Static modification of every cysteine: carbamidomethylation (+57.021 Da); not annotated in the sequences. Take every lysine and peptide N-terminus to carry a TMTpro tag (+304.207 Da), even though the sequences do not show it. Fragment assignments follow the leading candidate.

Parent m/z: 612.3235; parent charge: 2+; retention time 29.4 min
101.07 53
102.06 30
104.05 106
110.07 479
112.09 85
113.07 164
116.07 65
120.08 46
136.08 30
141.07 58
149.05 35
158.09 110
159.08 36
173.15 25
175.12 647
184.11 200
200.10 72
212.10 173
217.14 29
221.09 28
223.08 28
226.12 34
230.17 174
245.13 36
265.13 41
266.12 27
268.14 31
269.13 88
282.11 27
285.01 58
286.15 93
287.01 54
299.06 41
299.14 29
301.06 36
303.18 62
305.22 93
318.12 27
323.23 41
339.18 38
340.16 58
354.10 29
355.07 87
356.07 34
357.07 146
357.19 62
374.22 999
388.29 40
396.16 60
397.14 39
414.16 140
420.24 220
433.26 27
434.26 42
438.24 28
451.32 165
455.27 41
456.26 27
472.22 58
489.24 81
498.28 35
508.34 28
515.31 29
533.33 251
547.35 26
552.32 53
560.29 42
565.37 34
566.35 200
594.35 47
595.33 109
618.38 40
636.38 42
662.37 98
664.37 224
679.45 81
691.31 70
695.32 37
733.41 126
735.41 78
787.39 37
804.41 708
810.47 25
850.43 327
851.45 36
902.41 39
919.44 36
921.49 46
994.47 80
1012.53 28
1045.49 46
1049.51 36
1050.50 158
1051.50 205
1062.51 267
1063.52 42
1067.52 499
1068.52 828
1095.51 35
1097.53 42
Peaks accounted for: {"175.12": "y1 +R", "303.18": "y2 +Q", "374.22": "y3 +A", "489.24": "y4 +D", "804.41": "y7 +LMA", "420.24": "b1 +D", "533.33": "b2 +L", "664.37": "b3 +M", "735.41": "b4 +A", "850.43": "b5 +D", "158.09": "y1-NH3", "286.15": "y2-NH3", "357.19": "y3-NH3", "472.22": "y4-NH3", "787.39": "y7-NH3", "318.12": "internal MAD", "101.07": "imm. Q", "104.05": "imm. M", "112.09": "imm. R-NH3", "305.22": "intact tag"}
Possible peptides:
* DLMADAQR	secure, 99%
Mods: only the fixed ones; Formula: C44[13C]7H87N13[15N]2O17S; Monoisotopic mass: 1222.6301 Da; Bonds covered: 7 of 7; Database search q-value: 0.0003; From protein: Arylsulfatase A (Arsa, P50428); Position in protein: 206-213; Species: Mus musculus; Precursor neutral mass: 1222.632 Da; Residues whose order the peaks leave open: none

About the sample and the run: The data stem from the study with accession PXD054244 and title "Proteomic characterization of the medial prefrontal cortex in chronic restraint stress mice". Material from Mus musculus was analysed. Experimental condition: material: medial prefrontal cortex. Protease used: trypsin. MS used: Orbitrap Fusion Lumos.